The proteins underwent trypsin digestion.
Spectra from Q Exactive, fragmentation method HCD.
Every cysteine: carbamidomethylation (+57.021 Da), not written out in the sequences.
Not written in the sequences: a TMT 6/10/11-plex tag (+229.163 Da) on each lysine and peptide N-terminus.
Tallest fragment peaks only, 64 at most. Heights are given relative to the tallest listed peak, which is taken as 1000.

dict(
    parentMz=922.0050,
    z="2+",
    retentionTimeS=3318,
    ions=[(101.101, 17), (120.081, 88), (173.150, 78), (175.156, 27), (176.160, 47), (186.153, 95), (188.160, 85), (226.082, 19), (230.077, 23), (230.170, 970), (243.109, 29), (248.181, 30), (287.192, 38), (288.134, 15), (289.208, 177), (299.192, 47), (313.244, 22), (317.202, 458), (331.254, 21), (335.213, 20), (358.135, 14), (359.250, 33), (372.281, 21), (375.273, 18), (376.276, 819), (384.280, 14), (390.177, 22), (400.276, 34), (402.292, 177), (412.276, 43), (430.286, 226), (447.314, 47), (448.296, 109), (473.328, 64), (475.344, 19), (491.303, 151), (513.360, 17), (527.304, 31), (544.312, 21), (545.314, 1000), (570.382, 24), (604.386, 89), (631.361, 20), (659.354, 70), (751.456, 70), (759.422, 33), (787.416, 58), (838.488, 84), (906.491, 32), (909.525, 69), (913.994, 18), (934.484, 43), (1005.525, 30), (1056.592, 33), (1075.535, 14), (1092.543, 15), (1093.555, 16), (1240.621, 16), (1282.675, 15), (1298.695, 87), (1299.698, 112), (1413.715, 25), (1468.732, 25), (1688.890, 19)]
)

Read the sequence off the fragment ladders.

Precursor m/z 922.0050, charge 2+, neutral mass 1841.995 Da.

Start at 19.018 (water plus a proton) and follow the y series from the C-terminus:
y1 376.276: +357.258 = K(+229.16)
y2 491.303: +115.027 = D
y3 604.386: +113.083 = L/I
y4 751.456: +147.070 = F
y5 838.488: +87.032 = S
y6 909.525: +71.037 = A
y7 1056.592: +147.067 = F
y9 1298.695: +242.103 = possibly N + Q (order not shown)
y10 1413.715: +115.020 = a gap consistent with D
The last y ion falls 429.29 short of MH+, which corresponds to possibly L/I + S, or T + V, after taking off the terminal +229.16 (order not shown)

b ladder, read from the N-terminal end, beginning with a proton (1.007):
b1 317.202: +316.195 = S with the terminal +229.16
b2 430.286: +113.084 = L/I
b3 545.314: +115.028 = a gap consistent with D
b4 659.354: +114.040 = N
b5 787.416: +128.062 = Q
b6 934.484: +147.068 = F
b7 1005.525: +71.041 = A
b8 1092.543: +87.018 = S

Together the steps give SL[115.028 Da]NQFASFLDK, with each open stretch written as its mass. Leu and Ile weigh the same, so both are written L.

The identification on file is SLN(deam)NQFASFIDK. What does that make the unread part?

115.028 = N(deam) (calculated 115.027)
Whole peptide: calculated 1841.993 Da, measured 1841.995.

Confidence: 99%
Assignments:
120.081  F immonium
230.077  int N(deam)N
230.170  intact tag
243.109  int NQ
289.208  a1
317.202  b1
358.135  int N(deam)NQ
359.250  y1-NH3
376.276  y1
390.177  int NQF
402.292  a2
412.276  b2-H2O
430.286  b2
491.303  y2
527.304  b3-H2O
545.314  b3
604.386  y3
631.361  a4
659.354  b4
751.456  y4
759.422  a5
787.416  b5
838.488  y5
906.491  a6
909.525  y6
934.484  b6
1005.525  b7
1056.592  y7
1075.535  b8-NH3
1092.543  b8
1093.555  b8 isotope
1298.695  y9
1299.698  y9 isotope
1413.715  y10